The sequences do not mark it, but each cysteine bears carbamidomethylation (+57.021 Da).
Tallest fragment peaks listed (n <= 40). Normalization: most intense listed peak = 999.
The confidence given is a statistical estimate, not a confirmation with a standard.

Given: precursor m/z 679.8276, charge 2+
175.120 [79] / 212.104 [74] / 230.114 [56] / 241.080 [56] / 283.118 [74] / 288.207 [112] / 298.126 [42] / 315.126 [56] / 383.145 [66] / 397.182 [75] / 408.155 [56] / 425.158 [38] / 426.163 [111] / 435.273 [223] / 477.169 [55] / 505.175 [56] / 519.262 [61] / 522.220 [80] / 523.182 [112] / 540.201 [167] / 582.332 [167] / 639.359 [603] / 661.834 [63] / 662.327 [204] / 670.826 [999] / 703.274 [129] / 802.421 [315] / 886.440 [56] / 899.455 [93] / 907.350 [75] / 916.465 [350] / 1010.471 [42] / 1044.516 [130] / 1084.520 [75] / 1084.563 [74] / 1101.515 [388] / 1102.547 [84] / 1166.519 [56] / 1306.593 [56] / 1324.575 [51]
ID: QEGQNYGFFLR
Match probability: 0.99
Other candidates: none in contention
PTMs: none | Elemental formula: C62H87N17O18 | Theoretical neutral mass: 1357.6415 Da | Cleavages seen: 8 of 10 | Neutral mass: 1357.641 Da | Stretches of unproven order: Q1-G3
Peaks accounted for:
| m/z | ion |
|---|---|
| 175.120 | y1 |
| 230.114 | a2 |
| 241.080 | b2-NH3 |
| 288.207 | y2 |
| 315.126 | b3 |
| 426.163 | b4-NH3 |
| 435.273 | y3 |
| 540.201 | b5-NH3 |
| 582.332 | y4 |
| 639.359 | y5 |
| 670.826 | precursor-H2O++ |
| 703.274 | b6-NH3 |
| 802.421 | y6 |
| 899.455 | y7-NH3 |
| 907.350 | b8-NH3 |
| 916.465 | y7 |
| 1044.516 | y8 |
| 1084.520 | y9-NH3 |
| 1166.519 | b10-H2O |

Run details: Source organism: Mus musculus. The study asks how dysbiosis (altered gut flora, for example after antibiotic treatment) changes protein levels in mouse liver and kidney, focusing on drug-metabolizing enzymes and transporters relevant to pharmacokinetics. The sample: material: liver. The proteins underwent trypsin digestion. Instrument: TripleTOF 5600.